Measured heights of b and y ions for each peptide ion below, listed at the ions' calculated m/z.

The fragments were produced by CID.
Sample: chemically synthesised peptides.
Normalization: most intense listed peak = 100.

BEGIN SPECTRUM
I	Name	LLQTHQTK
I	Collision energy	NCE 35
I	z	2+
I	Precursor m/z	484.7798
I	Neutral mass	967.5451
m/z          intensità    assegnazione
--------------------------------------
147.113      1            y1
227.175      24           b2
257.143      5            y4 2+
307.666      1            y5 2+
355.234      3            b3
361.203      1            b6 2+
371.696      1            y6 2+
376.219      1            y3
411.727      1            b7 2+
428.238      3            y7 2+
456.282      1            b4
513.278      1            y4
614.326      12           y5
721.399      1            b6
742.384      100          y6
822.447      2            b7
855.468      6            y7
END SPECTRUM

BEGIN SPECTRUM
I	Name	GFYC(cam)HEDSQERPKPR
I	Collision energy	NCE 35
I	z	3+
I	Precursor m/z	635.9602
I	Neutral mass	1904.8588
m/z          intensità    assegnazione
--------------------------------------
205.097      1            b2
249.163      1            y4 2+
272.172      2            y2
327.214      7            y5 2+
333.129      1            b5 2+
368.160      5            b3
391.735      2            y6 2+
400.267      1            y3
455.163      1            b7 2+
455.764      3            y7 2+
497.319      7            y4
498.679      2            b8 2+
499.281      81           y8 2+
528.191      3            b4
556.794      21           y9 2+
621.315      44           y10 2+
627.230      11           b10 2+
653.421      3            y5
665.250      6            b5
689.845      100          y11 2+
705.281      6            b11 2+
753.807      1            b12 2+
769.860      68           y12 2+
782.463      1            y6
794.293      6            b6
817.854      3            b13 2+
851.392      57           y13 2+
866.381      3            b14 2+
909.320      26           b7
910.522      7            y7
996.352      1            b8
997.554      3            y8
1112.581     1            y9
1124.410     2            b9
1253.453     2            b10
END SPECTRUM

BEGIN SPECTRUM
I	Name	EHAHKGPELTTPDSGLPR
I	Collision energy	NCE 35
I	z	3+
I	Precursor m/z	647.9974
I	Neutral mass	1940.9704
m/z          intensità    assegnazione
--------------------------------------
193.132      1            y3 2+
238.106      1            b4 2+
267.109      5            b2
272.172      6            y2
302.154      1            b5 2+
338.146      7            b3
371.198      26           y7 2+
379.191      3            b7 2+
385.256      2            y3
421.722      9            y8 2+
442.277      19           y4
443.712      6            b8 2+
472.246      4            y9 2+
475.205      3            b4
500.254      11           b9 2+
528.788      7            y10 2+
529.309      35           y5
550.778      13           b10 2+
601.302      32           b11 2+
603.300      8            b5
641.836      90           y12 2+
644.336      1            y6
670.346      5            y13 2+
707.341      14           b13 2+
734.394      15           y14 2+
741.389      100          y7
750.857      7            b14 2+
757.374      8            b7
779.368      5            b15 2+
802.923      13           y15 2+
835.910      11           b16 2+
842.437      23           y8
884.437      12           b17 2+
906.971      11           y17 2+
943.484      16           y9
999.501      3            b9
1056.568     3            y10
1100.548     1            b10
1185.611     1            y11
1201.596     1            b11
1282.664     1            y12
1500.708     1            b14
END SPECTRUM

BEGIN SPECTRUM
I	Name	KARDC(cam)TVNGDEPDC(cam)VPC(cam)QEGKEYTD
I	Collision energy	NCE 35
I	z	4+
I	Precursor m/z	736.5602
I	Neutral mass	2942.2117
m/z          intensità    assegnazione
--------------------------------------
235.092      4            y2
236.137      1            b4 2+
244.787      1            b6 3+
277.810      1            b7 3+
315.824      1            b8 3+
316.153      1            b5 2+
328.150      1            y5 2+
334.831      1            b9 3+
356.240      1            b3
356.661      1            y6 2+
366.677      1            b6 2+
373.173      1            b10 3+
398.156      1            y3
416.188      1            b11 3+
416.211      1            b7 2+
421.182      1            y7 2+
448.538      1            b12 3+
471.267      1            b4
473.232      1            b8 2+
485.212      1            y8 2+
486.881      2            b13 3+
527.198      2            y4
540.224      6            b14 3+
559.256      4            b10 2+
565.227      1            y9 2+
573.247      6            b15 3+
605.598      9            b16 3+
613.753      57           y10 2+
623.778      11           b11 2+
631.298      1            b5
655.293      2            y5
658.942      2            b17 3+
663.288      2            y11 2+
672.304      1            b12 2+
701.628      7            b18 3+
712.315      6            y6
729.818      1            b13 2+
732.346      1            b6
743.303      1            y12 2+
744.642      3            b19 3+
763.649      1            b20 3+
800.816      1            y13 2+
806.347      8            b21 3+
809.833      28           b14 2+
831.414      1            b7
841.357      4            y7
859.367      100          b15 2+
907.893      1            b16 2+
915.367      1            y23 3+
937.399      62           b24 3+
945.457      1            b8
969.416      1            y8
971.378      1            y16 2+
987.909      3            b17 2+
1002.479     1            b9
1051.938     1            b18 2+
1116.459     1            b19 2+
1117.505     2            b10
1129.447     1            y9
1144.970     1            b20 2+
1226.499     13           y10
1246.548     1            b11
1325.568     1            y11
1343.601     1            b12
1458.628     1            b13
END SPECTRUM